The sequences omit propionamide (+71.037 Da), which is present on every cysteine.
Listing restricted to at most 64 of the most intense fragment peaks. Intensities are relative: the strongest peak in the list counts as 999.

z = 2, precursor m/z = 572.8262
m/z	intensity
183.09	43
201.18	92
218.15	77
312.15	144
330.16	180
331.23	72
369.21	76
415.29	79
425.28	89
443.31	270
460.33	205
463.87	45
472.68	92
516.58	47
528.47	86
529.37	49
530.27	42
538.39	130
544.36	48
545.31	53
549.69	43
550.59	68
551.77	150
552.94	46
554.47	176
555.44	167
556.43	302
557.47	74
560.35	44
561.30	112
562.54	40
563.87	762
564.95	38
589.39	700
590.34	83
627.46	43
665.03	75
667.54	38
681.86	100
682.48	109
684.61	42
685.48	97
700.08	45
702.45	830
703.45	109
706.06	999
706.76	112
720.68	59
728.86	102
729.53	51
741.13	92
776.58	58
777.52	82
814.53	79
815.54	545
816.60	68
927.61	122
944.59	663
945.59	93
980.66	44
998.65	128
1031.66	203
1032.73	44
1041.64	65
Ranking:
1. LSELLEELAK | 0.99
PTMs: none; Elemental formula: C51H89N11O18; Explained intensity: 64%; From protein: Ribosomal protein uS12 methylthiotransferase RimO (rimO, Q18BJ2); Order taken from the database: none
Fragment annotation: y6+ (702.45), prec-H2O++ (563.87), y5+ (589.39), y8+ (944.59), y7+ (815.54), b5+ (556.43), b4+ (443.31), y4+ (460.33), y9+ (1031.66), b3+ (330.16), b3-H2O+ (312.15), b5-H2O+ (538.39), b9+ (998.65), b8+ (927.61), y6+ isotope (703.45), b6+ (685.48), y8+ isotope (945.59), b2+ (201.18), b4-H2O+ (425.28), y5+ isotope (590.34), b7+ (814.53), a4+ (415.29), y2+ (218.15), b5+ isotope (557.47), y7+ isotope (816.60), b9-H2O+ (980.66), y9+ isotope (1032.73), b2-H2O+ (183.09), b6-H2O+ (667.54)

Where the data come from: Organism of origin: Clostridioides difficile 630. Recorded for this sample: strain: 630Δerm; material: cells; extract: cytosolic protein fraction; medium: brain heart infusion (BHI) complex medium; time: late exponential phase; internal standard: 15N-labelled cells grown on 15N-CDCM. Protease: trypsin. Fragmentation was carried out by CID, with LTQ Orbitrap Velos as the instrument. The fragment scans are low resolution (about ±0.5 m/z).